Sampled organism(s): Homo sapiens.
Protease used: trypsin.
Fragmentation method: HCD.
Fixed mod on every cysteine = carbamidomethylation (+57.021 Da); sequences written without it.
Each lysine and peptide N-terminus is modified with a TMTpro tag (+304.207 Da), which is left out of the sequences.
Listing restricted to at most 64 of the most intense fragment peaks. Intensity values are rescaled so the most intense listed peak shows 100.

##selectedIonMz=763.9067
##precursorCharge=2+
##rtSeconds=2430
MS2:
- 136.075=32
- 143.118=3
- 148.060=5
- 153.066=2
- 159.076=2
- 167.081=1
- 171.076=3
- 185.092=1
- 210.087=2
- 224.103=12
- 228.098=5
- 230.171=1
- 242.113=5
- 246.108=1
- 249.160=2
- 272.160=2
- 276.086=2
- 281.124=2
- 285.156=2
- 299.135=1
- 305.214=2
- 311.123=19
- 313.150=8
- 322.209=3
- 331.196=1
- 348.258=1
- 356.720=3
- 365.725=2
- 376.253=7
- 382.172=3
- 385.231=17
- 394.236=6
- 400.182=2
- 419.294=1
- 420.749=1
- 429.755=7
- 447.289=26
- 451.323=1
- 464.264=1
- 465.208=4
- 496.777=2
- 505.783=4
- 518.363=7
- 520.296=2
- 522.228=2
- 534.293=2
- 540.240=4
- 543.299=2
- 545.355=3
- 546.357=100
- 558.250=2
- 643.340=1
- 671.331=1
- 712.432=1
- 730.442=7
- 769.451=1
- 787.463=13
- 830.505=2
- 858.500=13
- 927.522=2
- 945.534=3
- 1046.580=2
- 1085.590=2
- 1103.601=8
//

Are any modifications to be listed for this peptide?
No modifications to list.

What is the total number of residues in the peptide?
Length: 13 residues.

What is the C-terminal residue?
E, that is, glutamate.

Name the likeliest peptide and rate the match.
AAVPSGASTGIYE
How sure: 0.99

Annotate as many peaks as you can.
{"136.08": "imm. Y", "148.06": "y1", "159.08": "int. AS", "167.08": "int. PS-H2O", "185.09": "int. PS", "224.10": "int. PSG-H2O", "228.10": "int. STG-H2O", "242.11": "int. PSG", "246.11": "int. STG", "272.16": "int. TGI", "305.21": "tag ion", "311.12": "y2", "313.15": "int. PSGA", "348.26": "a1", "376.25": "b1", "400.18": "int. PSGAS", "419.29": "a2", "447.29": "b2", "518.36": "a3", "546.36": "b3", "712.43": "b5-H2O", "730.44": "b5", "769.45": "b6-H2O", "787.46": "b6", "830.51": "a7", "858.50": "b7", "927.52": "b8-H2O", "945.53": "b8", "1046.58": "b9", "1085.59": "b10-H2O", "1103.60": "b10"}

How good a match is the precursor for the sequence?
Against the calculated m/z of 763.9047, the error is +2.6 ppm.

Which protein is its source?
Gamma-enolase (ENO2, P09104), residues 33 to 45; number of other genes with the same peptide: 2.